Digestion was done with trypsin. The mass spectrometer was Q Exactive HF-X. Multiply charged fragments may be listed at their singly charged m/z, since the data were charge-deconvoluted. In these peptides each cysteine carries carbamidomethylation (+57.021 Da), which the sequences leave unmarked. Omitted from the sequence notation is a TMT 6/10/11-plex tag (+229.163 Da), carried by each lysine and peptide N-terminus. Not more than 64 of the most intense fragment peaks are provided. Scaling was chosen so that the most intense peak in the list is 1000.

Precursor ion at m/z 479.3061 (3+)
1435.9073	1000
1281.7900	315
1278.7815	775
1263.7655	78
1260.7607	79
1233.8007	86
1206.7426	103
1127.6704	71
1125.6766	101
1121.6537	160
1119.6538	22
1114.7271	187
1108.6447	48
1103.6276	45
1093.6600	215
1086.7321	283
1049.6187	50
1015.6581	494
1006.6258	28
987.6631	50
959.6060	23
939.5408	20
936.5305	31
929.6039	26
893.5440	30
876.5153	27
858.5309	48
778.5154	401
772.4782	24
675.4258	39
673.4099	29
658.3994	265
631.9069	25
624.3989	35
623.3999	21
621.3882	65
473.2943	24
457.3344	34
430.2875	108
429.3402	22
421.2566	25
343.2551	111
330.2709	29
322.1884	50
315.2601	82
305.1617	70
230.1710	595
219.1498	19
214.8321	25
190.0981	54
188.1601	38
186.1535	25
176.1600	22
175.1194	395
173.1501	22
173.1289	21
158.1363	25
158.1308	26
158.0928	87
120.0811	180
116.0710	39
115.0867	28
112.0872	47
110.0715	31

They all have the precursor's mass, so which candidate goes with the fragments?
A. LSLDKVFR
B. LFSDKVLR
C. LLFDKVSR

A.

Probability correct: 0.99
Marked peaks: 112.09 [Imm-R-NH3], 120.08 [Imm-F], 158.09 [y1-NH3], 175.12 [y1], 230.17 [whole tag], 305.16 [y2-NH3], 315.26 [a1], 322.19 [y2], 343.26 [b1], 421.26 [y3], 430.29 [b2], 658.40 [b4], 673.41 [SLDK internal], 778.52 [y4], 876.52 [y5-NH3], 893.54 [y5], 987.66 [a5], 1006.63 [y6], 1015.66 [b5], 1086.73 [a6], 1093.66 [y7], 1114.73 [b6], 1435.91 [precursor]